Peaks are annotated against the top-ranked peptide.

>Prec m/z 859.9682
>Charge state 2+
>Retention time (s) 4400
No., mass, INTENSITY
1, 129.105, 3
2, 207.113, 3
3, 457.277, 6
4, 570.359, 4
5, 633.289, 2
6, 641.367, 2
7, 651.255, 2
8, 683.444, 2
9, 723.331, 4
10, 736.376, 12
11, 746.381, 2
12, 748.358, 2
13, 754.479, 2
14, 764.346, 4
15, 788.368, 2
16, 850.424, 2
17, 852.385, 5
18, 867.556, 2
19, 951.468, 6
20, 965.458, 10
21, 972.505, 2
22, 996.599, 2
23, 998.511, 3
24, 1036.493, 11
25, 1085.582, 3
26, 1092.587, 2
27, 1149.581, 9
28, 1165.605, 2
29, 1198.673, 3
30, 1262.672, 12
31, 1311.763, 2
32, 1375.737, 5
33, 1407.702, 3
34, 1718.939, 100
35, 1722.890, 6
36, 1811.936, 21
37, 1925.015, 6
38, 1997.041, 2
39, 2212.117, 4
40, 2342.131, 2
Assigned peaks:
b4 457.277
b5 570.359
b6 683.444
y6 723.331
b7 754.479
y7 852.385
b8 867.556
y8 965.458
b9 996.599
y9 1036.493
y10-64 1085.582
y10 1149.581
y11 1262.672
y12 1375.737
p 1718.939
Proposed peptide: TNKIILALEAEQM[+15.9949]TK, almost certain, 99%
Elemental formula: C74H131N19O25S; Mass error: -3.8 ppm; Intensity explained: 65%; Bonds covered: 7 of 14; Source protein: Large ribosomal subunit protein bL19 (rplS, Q3KHJ1); Residues: 2-16; Taxon: Pseudomonas fluorescens; Residues whose order the peaks leave open: T1-K3, A10-K15

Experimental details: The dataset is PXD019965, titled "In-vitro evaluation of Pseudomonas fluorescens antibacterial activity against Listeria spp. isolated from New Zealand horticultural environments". The sample originates from Pseudomonas fluorescens. The sample: material: cells; medium: BHI broth; time: 24 h growth; extract: whole-cell lysate, tryptic digest. enzyme=trypsin. Mass spectrometer: TripleTOF 6600.